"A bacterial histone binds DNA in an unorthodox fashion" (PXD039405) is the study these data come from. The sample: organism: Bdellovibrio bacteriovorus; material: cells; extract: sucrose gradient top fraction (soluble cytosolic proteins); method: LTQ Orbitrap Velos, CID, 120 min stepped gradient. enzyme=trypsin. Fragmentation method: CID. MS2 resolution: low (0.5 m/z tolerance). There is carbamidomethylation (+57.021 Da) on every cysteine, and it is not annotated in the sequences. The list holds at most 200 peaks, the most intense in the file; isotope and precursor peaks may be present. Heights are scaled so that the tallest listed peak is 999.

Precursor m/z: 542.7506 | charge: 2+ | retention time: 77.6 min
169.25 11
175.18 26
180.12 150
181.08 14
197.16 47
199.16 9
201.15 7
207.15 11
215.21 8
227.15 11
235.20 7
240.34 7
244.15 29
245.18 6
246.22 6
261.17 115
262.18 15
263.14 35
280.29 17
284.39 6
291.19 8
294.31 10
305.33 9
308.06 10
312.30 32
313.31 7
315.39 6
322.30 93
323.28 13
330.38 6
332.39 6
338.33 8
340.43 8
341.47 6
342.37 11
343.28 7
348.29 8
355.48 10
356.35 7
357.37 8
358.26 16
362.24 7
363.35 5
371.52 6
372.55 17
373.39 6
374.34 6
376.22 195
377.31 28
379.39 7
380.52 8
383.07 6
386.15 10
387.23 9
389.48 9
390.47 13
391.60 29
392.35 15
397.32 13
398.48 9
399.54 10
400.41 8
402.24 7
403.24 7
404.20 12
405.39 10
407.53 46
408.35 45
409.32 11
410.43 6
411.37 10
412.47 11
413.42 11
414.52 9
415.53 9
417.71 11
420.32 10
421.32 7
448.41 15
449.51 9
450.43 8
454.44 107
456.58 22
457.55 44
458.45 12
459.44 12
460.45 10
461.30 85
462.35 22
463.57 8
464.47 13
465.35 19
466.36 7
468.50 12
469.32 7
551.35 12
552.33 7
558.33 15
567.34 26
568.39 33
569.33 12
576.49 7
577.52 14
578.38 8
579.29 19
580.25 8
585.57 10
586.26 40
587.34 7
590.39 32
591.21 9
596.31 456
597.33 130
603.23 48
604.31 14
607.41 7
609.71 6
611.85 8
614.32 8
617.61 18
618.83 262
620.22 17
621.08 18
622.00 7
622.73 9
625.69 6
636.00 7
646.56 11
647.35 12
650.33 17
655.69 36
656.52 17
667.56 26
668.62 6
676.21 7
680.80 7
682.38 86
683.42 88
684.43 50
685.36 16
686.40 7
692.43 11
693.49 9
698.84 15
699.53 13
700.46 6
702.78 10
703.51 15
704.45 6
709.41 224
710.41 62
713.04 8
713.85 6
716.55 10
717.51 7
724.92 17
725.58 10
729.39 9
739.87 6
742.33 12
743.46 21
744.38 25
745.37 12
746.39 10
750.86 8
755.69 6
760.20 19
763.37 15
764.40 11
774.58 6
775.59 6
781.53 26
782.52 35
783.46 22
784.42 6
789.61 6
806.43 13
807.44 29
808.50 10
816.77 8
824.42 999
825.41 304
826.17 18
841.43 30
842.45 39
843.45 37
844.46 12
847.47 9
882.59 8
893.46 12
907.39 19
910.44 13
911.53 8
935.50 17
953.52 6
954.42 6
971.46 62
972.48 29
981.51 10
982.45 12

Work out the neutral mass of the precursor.
1083.487 Da, which is the difference m/z − 1.00728 multiplied by 2.

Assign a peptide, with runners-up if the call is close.
LM[Oxidation]DLNCFR (99%)

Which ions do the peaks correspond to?
824.42  y6
596.31  y4
825.41  y6 isotope
709.41  y5
376.22  b3
597.33  y4 isotope
261.17  b2
322.30  y2
461.30  a4
971.46  y7
710.41  y5 isotope
603.23  b5
586.26  b5-NH3
807.44  y6-NH3
972.48  y7 isotope
377.31  b3 isotope
175.18  y1
604.31  b5 isotope
808.50  y6-NH3 isotope
587.34  b5-NH3 isotope

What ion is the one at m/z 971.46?
mz=971.46; ion=y7; description=the last 7 residues (MDLNCFR), charge 1+